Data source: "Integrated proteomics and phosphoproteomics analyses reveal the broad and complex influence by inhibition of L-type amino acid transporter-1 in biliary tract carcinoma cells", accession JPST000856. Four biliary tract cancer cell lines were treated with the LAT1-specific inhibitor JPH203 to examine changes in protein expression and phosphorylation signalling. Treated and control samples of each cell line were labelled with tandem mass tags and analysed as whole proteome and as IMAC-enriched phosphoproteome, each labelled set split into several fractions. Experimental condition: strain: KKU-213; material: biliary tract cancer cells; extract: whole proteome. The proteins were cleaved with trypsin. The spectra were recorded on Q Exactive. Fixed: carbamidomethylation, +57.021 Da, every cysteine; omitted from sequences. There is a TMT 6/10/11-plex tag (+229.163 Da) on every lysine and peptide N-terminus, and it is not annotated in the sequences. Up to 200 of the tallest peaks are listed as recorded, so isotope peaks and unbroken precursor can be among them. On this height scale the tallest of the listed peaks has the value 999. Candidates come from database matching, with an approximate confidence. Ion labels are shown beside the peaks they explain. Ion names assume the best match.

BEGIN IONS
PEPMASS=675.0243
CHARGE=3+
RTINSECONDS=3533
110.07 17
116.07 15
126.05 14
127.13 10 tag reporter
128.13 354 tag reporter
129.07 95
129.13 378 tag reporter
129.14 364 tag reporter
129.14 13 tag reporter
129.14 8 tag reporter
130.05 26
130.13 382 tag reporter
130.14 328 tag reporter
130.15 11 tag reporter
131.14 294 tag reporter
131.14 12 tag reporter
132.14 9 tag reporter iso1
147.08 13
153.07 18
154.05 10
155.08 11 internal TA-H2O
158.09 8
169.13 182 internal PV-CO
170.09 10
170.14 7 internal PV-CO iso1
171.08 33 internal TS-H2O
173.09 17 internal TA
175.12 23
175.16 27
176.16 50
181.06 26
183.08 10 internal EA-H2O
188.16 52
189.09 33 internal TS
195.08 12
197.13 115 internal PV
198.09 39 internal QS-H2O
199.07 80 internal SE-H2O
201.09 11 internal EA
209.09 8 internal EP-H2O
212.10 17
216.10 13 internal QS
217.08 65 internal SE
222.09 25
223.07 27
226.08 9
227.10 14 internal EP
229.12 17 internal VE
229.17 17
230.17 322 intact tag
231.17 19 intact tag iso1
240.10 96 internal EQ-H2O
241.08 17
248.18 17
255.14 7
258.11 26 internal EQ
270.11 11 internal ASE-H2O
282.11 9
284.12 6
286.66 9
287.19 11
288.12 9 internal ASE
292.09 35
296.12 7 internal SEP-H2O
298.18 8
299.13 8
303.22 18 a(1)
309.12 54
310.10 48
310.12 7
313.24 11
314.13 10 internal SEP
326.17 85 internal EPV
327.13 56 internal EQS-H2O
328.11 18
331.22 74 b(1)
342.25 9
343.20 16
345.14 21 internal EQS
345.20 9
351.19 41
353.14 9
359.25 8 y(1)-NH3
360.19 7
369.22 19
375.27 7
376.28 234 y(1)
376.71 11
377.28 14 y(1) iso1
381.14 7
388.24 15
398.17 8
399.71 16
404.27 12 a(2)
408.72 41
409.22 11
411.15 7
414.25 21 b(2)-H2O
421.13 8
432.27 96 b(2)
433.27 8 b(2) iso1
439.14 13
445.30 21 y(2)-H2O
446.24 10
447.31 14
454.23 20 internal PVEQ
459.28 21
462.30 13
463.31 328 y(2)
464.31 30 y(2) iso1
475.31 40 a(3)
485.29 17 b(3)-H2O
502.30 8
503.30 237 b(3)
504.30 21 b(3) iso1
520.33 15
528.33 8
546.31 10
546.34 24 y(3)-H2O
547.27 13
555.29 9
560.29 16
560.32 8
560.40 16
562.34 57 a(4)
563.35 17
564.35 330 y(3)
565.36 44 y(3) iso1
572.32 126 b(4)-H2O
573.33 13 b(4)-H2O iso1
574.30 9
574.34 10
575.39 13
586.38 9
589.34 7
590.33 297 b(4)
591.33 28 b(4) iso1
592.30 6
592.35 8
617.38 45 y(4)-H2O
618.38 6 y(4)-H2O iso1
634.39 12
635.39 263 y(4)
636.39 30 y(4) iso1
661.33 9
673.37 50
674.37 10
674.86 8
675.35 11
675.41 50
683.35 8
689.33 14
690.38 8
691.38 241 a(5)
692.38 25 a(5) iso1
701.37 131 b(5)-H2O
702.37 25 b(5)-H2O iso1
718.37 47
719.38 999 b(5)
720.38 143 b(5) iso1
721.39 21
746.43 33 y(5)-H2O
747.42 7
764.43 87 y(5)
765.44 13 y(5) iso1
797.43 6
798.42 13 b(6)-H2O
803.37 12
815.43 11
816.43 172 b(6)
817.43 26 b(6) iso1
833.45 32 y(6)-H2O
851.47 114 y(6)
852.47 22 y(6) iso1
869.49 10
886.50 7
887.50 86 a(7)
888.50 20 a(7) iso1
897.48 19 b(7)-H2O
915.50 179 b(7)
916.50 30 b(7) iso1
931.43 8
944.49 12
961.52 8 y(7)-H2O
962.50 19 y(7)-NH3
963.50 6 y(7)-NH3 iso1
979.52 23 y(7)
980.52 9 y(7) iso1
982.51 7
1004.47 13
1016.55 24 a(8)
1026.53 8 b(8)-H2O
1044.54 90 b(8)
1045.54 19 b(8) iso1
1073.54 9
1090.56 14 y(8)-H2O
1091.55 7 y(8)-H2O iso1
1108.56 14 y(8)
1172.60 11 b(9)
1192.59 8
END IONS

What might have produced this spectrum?
TTASEPVEQSEATSK [firm]

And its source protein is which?
Pre-mRNA-splicing regulator WTAP (WTAP, Q15007), residues 254 to 268.

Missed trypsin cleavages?
Zero.

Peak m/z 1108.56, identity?
m/z 1108.56 is due to y(8), that is, the last 8 residues (EQSEATSK), charge 1+.

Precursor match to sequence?
Theoretical m/z = 675.0247, thus error = -0.6 ppm.